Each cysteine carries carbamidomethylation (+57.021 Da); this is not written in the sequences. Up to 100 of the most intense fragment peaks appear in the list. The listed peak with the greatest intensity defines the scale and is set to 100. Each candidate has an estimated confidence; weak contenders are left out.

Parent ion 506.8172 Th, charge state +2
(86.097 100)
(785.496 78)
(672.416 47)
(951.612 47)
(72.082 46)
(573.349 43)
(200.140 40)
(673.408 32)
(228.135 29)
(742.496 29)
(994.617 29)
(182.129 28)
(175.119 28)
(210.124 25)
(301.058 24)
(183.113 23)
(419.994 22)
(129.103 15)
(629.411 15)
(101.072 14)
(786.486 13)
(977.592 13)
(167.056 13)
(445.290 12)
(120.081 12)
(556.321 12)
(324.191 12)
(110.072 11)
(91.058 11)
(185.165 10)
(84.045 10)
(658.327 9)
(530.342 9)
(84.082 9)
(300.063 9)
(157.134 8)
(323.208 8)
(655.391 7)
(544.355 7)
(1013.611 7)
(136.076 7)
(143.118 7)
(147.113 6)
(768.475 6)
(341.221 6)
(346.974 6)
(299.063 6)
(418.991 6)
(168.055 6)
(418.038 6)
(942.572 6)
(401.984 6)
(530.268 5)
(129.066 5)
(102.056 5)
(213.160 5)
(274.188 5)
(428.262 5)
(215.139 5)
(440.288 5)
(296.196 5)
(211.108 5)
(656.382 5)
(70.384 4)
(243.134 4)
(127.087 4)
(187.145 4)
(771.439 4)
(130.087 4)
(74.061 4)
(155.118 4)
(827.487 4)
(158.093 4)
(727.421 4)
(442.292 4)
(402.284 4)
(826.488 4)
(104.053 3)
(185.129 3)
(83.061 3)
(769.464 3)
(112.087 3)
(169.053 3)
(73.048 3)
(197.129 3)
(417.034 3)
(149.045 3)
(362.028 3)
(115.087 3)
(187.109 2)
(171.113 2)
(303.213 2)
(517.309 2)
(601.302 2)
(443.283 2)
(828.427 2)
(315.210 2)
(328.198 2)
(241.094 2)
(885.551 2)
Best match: QVIVQK(carb)VR
Match confidence: 90%
Modified residues: carbamylation on K6; Calculated mass: 1011.6189 Da; Cleavages seen: 6 of 7; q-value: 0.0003; Measured neutral mass: 1011.620 Da; Order taken from the database: Q1-V2
Identified fragments:
* 86.097 = imm L/I
* 785.496 = y6
* 672.416 = y5
* 72.082 = imm V
* 573.349 = y4
* 200.140 = a2
* 228.135 = b2
* 175.119 = y1
* 210.124 = b2-H2O
* 101.072 = a1
* 445.290 = y3
* 556.321 = y4-NH3
* 324.191 = b3-NH3
* 185.165 = int VI-CO
* 84.045 = imm Q-NH3
* 323.208 = b3-H2O
* 655.391 = y5-NH3
* 768.475 = y6-NH3
* 341.221 = b3
* 213.160 = int VI
* 274.188 = y2
* 428.262 = y3-NH3
* 440.288 = b4
* 211.108 = b2-NH3
* 158.093 = y1-NH3
* 112.087 = imm R-NH3
* 328.198 = y5-NH3 2+

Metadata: Sample organism: Enterobacter cloacae. Experimental condition: strain: ATCC 23355; material: cell lysate; extract: streptavidin enrichment of click-labelled proteins. The proteins were cleaved with trypsin. Instrument of acquisition: Q Exactive Plus. Where isotope peaks gave a fragment's charge, it was converted to its singly charged m/z.